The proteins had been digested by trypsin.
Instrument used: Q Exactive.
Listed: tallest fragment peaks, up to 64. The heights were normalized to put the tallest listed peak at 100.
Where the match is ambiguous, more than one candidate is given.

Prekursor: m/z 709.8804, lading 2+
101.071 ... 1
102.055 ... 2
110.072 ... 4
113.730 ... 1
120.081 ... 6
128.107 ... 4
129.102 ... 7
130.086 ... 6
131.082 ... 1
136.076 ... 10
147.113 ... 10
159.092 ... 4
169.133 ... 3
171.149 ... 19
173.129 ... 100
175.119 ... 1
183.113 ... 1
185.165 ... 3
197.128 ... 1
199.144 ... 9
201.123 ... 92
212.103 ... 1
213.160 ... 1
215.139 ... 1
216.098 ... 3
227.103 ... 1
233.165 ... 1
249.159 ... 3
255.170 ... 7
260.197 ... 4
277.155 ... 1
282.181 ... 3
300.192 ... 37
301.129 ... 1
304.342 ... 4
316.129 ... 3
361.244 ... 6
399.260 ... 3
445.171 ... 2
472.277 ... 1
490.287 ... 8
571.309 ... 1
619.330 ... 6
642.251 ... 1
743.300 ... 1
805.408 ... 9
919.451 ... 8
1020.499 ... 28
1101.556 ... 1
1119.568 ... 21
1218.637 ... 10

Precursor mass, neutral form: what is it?
Subtract 1.00728 from the m/z and multiply the result by 2: 1417.746 Da.

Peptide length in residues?
Number of residues: 12.

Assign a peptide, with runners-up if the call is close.
SIVVTNWEETIK
Assignment confidence: 0.99

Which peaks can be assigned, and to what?
102.055 = immonium E; 129.102 = y1-H2O; 130.086 = y1-NH3; 147.113 = y1; 159.092 = immonium W; 171.149 = int VV-CO; 173.129 = a2; 183.113 = b2-H2O; 185.165 = int IV-CO; 197.128 = int TI-H2O; 199.144 = int VV; 201.123 = b2; 213.160 = int IV; 215.139 = int TI; 216.098 = int TN; 260.197 = y2; 282.181 = b3-H2O; 300.192 = b3; 301.129 = int NW; 316.129 = int WE; 361.244 = y3; 399.260 = b4; 445.171 = int WEE; 472.277 = y4-H2O; 490.287 = y4; 619.330 = y5; 805.408 = y6; 919.451 = y7; 1020.499 = y8; 1101.556 = y9-H2O; 1119.568 = y9; 1218.637 = y10

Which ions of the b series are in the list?
b2, b3 and b4.